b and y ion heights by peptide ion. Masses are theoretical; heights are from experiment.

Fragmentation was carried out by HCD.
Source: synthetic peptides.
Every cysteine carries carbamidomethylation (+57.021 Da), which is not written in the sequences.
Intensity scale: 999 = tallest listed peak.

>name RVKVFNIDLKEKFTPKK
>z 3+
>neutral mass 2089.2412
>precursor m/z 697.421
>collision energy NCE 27
147.113 446 "y1"
275.208 79 "y2"
372.261 571 "y3"
473.308 94 "y4"
486.785 384 "b8(2+)"
503.308 129 "y8(2+)"
559.850 588 "y9(2+)"
607.374 215 "b10(2+)"
620.377 153 "y5"
671.896 196 "b11(2+)"
735.943 157 "b12(2+)"
748.472 110 "y6"
809.477 75 "b13(2+)"
860.001 561 "b14(2+)"
877.514 319 "y7"
972.562 999 "b8"
972.575 999 "b16(2+)"
1005.609 161 "y8"
1085.647 164 "b9"
1233.720 81 "y10"

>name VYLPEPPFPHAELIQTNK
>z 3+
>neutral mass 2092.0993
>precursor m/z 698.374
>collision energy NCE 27
147.113 4 "y1"
261.156 14 "y2"
263.139 552 "b2"
362.203 17 "y3"
376.223 86 "b3"
490.262 14 "y4"
527.288 4 "y9(2+)"
575.814 19 "y10(2+)"
602.318 4 "b5"
603.346 9 "y5"
649.349 8 "y11(2+)"
697.875 29 "y12(2+)"
716.430 8 "y6"
746.401 999 "y13(2+)"
802.430 42 "b14(2+)"
810.923 28 "y14(2+)"
845.473 11 "y7"
859.449 505 "y15(2+)"
915.991 101 "y16(2+)"
916.510 121 "y8"
916.983 52 "b16(2+)"
997.523 6 "y17(2+)"
1053.569 4 "y9"
1150.621 28 "y10"
1297.690 4 "y11"
1394.743 10 "y12"
1491.795 14 "y13"

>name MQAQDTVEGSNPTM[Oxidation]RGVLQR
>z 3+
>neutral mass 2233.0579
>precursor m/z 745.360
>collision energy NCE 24
260.106 473 "b2"
331.143 165 "b3"
459.202 51 "b4"
537.298 35 "y9(2+)"
574.229 41 "b5"
594.319 13 "y10(2+)"
637.835 14 "y11(2+)"
666.346 147 "y12(2+)"
675.277 13 "b6"
730.867 210 "y13(2+)"
774.345 14 "b7"
780.402 129 "y14(2+)"
830.925 184 "y15(2+)"
888.439 326 "y16(2+)"
952.468 293 "y17(2+)"
987.987 999 "y18(2+)"
1052.016 63 "y19(2+)"

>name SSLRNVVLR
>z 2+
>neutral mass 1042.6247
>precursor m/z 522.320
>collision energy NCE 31
175.071 103 "b2"
175.119 999 "y1"
288.203 125 "y2"
329.188 82 "b6(2+)"
378.722 19 "b7(2+)"
387.271 162 "y3"
435.288 68 "y7(2+)"
444.257 102 "b4"
486.340 120 "y4"
558.299 59 "b5"
600.383 437 "y5"
657.368 235 "b6"
756.436 626 "b7"
869.520 684 "b8"

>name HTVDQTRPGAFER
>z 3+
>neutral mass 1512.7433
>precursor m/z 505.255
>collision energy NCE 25
175.119 91 "y1"
239.114 239 "b2"
338.182 7 "b3"
338.674 20 "y6(2+)"
419.712 62 "b7(2+)"
453.209 85 "b4"
467.249 9 "y8(2+)"
531.278 368 "y9(2+)"
581.268 9 "b5"
588.791 144 "y10(2+)"
605.802 17 "b11(2+)"
638.326 727 "y11(2+)"
670.323 112 "b12(2+)"
676.341 101 "y6"
688.849 999 "y12(2+)"

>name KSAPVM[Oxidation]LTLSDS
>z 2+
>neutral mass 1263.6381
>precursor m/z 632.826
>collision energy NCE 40
106.050 725 "y1"
216.134 122 "b2"
221.077 927 "y2"
287.171 397 "b3"
308.109 211 "y3"
315.668 949 "b6(2+)"
372.210 33 "b7(2+)"
384.224 84 "b4"
421.193 42 "y4"
422.733 164 "b8(2+)"
479.276 22 "b9(2+)"
483.293 999 "b5"
522.241 16 "y5"
630.328 662 "b6"
743.412 268 "b7"
844.460 210 "b8"
957.544 62 "b9"
1044.576 20 "b10"

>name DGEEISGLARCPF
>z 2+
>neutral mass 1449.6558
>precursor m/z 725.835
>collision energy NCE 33
166.086 114 "y1"
173.056 149 "b2"
263.139 330 "y2"
302.098 469 "b3"
423.170 116 "y3"
431.141 449 "b4"
544.225 40 "b5"
579.271 174 "y4"
631.257 13 "b6"
650.308 324 "y5"
688.278 23 "b7"
763.392 111 "y6"
801.362 11 "b8"
820.413 420 "y7"
907.445 999 "y8"
1020.530 243 "y9"
1028.501 67 "b10"
1149.572 84 "y10"
1188.531 49 "b11"